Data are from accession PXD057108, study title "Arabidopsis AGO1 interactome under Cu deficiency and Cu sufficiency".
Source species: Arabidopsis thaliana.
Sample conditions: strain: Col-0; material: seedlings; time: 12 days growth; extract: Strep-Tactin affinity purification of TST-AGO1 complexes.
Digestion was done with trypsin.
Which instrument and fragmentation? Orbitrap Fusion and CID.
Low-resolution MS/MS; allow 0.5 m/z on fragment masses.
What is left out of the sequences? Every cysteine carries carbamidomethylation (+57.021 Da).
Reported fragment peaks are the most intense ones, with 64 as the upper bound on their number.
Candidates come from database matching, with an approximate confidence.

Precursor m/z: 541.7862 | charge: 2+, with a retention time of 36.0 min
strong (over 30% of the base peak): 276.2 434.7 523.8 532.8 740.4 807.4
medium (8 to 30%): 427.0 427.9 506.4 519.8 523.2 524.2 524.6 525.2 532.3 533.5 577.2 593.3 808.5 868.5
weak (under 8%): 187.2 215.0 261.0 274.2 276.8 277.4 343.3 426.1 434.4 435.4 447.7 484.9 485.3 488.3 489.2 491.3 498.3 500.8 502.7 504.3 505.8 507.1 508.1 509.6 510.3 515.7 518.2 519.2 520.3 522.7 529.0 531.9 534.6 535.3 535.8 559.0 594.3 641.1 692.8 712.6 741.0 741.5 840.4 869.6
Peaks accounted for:
mz,ion
187.2,a2+
276.2,y2+
343.3,b3+
434.7,y6++
488.3,b4-H2O+
491.3,y7++
506.4,b4+
532.8,prec-H2O++
577.2,y4+
740.4,y5+
807.4,b6+
808.5,b6+ isotope
868.5,y6+
869.6,y6+ isotope
Peptide: TLKYWDTR
ID confidence: secure
Mods: none; Calculated monoisotopic mass: 1081.5556 Da; Precursor mass error: +2.0 ppm; Order not fixed by the main ion series: W5-D6, T7-R8